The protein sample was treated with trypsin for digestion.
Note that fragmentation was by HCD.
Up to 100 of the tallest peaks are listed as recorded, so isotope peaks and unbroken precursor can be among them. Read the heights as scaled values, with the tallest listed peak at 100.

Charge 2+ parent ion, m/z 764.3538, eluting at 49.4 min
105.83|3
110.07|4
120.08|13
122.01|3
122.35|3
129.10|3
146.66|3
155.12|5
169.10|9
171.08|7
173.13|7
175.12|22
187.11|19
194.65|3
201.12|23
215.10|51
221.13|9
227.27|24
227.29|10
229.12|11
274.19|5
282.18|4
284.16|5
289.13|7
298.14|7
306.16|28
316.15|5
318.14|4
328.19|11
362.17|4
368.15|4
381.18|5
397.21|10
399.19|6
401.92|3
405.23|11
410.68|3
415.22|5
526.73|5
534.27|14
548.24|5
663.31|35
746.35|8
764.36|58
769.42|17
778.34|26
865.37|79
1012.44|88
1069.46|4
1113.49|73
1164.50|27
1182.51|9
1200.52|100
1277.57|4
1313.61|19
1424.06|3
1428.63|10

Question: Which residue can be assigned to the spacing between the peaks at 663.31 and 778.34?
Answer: The gap amounts to 115.03; the matching residue is aspartate (D) at residue mass 115.03.

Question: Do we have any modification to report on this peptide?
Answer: No modifications to list.

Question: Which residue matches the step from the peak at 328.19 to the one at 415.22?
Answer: Observed 87.03, residue mass 87.03, matched to serine (S).

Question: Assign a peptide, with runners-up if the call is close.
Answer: VDLSTFSDEEVMR
Estimated probability: 99%

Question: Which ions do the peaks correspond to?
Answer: immonium F = 120.08; internal LS-CO = 173.13; y1 = 175.12; a2 = 187.11; internal LS = 201.12; b2 = 215.10; internal DL = 229.12; y2-NH3 = 289.13; internal DLS-H2O = 298.14; y2 = 306.16; internal DLS = 316.15; b3 = 328.19; b4-H2O = 397.21; y3 = 405.23; b4 = 415.22; y4 = 534.27; y9-H2O(2+) = 548.24; y5 = 663.31; parent(2+) = 764.36; y6 = 778.34; y7 = 865.37; y8 = 1012.44; y9 = 1113.49; y10-H2O = 1182.51; y10 = 1200.52; y11 = 1313.61; y12 = 1428.63

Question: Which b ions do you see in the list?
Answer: b2, b3 and b4.